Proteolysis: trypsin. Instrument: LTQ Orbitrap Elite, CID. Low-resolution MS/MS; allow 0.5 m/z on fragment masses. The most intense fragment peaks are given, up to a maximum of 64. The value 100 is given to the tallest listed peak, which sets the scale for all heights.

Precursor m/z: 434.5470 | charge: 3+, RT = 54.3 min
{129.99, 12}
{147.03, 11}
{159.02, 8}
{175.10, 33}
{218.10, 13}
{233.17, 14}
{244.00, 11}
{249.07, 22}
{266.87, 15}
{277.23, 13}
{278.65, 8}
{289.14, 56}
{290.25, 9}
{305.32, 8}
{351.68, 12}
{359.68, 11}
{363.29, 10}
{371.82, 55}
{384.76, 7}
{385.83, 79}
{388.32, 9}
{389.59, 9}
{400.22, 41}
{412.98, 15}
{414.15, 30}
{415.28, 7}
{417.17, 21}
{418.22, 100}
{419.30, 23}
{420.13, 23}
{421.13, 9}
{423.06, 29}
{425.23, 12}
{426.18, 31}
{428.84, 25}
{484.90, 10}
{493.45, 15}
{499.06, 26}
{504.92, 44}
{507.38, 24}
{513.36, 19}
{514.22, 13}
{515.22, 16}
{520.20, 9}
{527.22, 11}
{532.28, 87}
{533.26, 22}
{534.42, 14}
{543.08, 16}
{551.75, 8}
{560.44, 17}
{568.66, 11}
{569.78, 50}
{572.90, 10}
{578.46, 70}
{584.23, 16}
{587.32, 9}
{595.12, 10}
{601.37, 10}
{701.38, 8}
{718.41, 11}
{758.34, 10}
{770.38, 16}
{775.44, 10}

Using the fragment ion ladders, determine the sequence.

The precursor m/z of 434.5470 at charge 3+ translates to a neutral mass of 1300.619 Da.

y fragments, read from the C-terminus, starting with one water and one proton (19.018):
y1 147.03: +128.01 = K/Q
y2 218.10: +71.07 = A
y3 289.14: +71.04 = A
y4 418.22: +129.08 = E
y5 532.28: +114.06 = N
y6 718.41: +186.13 = W
y7 775.44: +57.03 = G
Difference between MH+ and the last y ion: 526.19 = unidentified residues

We read the b series from the N-terminus, starting from a proton (1.007):
b(n) 414.15: +413.14 = unidentified residues
b(n) 527.22: +113.07 = L/I
b(n) 584.23: +57.01 = G
b(n) 770.38: +186.15 = W

Result: [413.14]LGWNEAA(K/Q), incomplete where a mass is shown. Leu and Ile weigh the same, so both are written L.

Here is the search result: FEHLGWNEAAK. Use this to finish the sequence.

- FEH: calculated 413.170, observed 413.14
Total: 1300.620 Da calculated, 1300.619 Da from the precursor.

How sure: 0.99
Fragment assignments:
  147.03 y1
  159.02 Imm-W
  218.10 y2
  249.07 a2
  266.87 y5 2+
  289.14 y3
  359.68 y6 2+
  385.83 b6 2+ or y10 3+
  388.32 y7 2+
  400.22 y4-H2O
  414.15 b3
  415.28 b3 isotope
  418.22 y4
  419.30 y4 isotope
  428.84 parent-H2O 3+
  507.38 b8 2+
  513.36 y9 2+
  527.22 b4
  532.28 y5
  533.26 y5 isotope
  578.46 b10 2+
  584.23 b5
  701.38 y6-NH3
  718.41 y6
  770.38 b6
  775.44 y7